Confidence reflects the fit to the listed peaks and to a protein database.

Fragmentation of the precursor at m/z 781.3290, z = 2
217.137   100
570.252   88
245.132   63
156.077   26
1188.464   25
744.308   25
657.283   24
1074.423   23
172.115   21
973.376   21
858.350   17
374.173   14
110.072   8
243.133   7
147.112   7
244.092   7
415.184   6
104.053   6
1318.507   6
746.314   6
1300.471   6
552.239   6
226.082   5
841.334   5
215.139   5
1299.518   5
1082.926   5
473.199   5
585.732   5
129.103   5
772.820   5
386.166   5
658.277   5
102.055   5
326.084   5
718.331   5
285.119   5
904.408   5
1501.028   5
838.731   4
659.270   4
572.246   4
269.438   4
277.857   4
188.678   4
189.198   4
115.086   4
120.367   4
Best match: MLENTDNSSPSTEH, 99%
Explained intensity: 84%; Bond coverage: 12 of 13; Protein: Zinc finger CCCH-type antiviral protein 1-like (ZC3HAV1L, Q96H79); Position in protein: 249-262; Order not shown by the fragments: M1-L2
What each peak is:
217.14,a2
570.25,y5
245.13,b2
156.08,y1
1188.46,y11
744.31,y7
657.28,y6
1074.42,y10
973.38,y9
858.35,y8
374.17,b3
110.07,imm. H
243.13,LE internal
244.09,EN internal
415.18,PSTE internal
104.05,imm. M
1300.47,y12-NH3
552.24,y5-H2O
226.08,EN-H2O internal
841.33,y8-NH3
215.14,LE-CO internal
1299.52,y12-H2O
473.20,y4
585.73,y11-H2O++
772.82,precursor-NH3++
386.17,y3
102.06,imm. E
285.12,y2
659.27,y12++
572.25,b5-NH3

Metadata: Derived from Homo sapiens. Recorded for this sample: material: colorectal tissue, microdissected cells (FFPE); clinical group: adenoma. Frag. method: HCD.